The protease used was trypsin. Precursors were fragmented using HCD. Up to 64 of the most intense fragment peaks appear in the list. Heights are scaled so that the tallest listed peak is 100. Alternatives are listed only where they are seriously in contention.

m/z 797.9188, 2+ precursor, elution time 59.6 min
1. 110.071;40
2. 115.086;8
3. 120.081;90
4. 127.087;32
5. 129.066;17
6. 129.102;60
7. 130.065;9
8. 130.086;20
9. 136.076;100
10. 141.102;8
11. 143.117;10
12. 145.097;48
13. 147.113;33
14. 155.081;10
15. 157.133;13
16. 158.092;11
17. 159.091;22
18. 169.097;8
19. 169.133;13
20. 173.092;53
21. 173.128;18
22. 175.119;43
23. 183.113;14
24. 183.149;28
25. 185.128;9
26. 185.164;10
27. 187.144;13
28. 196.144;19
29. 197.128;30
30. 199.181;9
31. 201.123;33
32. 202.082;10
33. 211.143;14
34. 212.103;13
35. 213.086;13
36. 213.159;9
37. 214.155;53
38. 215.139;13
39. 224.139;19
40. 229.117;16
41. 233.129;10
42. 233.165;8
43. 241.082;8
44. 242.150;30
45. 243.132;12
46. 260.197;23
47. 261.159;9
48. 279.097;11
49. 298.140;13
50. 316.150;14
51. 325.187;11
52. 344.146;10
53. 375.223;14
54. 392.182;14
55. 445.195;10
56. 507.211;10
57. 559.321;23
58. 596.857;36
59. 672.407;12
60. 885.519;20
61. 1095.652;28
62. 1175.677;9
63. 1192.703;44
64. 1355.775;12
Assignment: TAISDIEVDYIDIK - fairly confident
Chemical formula: C71H115N15O26
Precursor mass error: +5.8 ppm
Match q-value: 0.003
Observed mass: 1593.823 Da
Order not shown by the fragments: T1-A2, I3-I11
Identified fragments:
136.076  imm. Y
129.102  y1-H2O
173.092  b2
145.097  a2
147.113  y1
260.197  y2
130.086  y1-NH3
316.150  int ISD
375.223  y3
392.182  int DYI
298.140  int ISD-H2O
344.146  int EVD
155.081  b2-H2O
507.211  int EVDY
445.195  int SDIE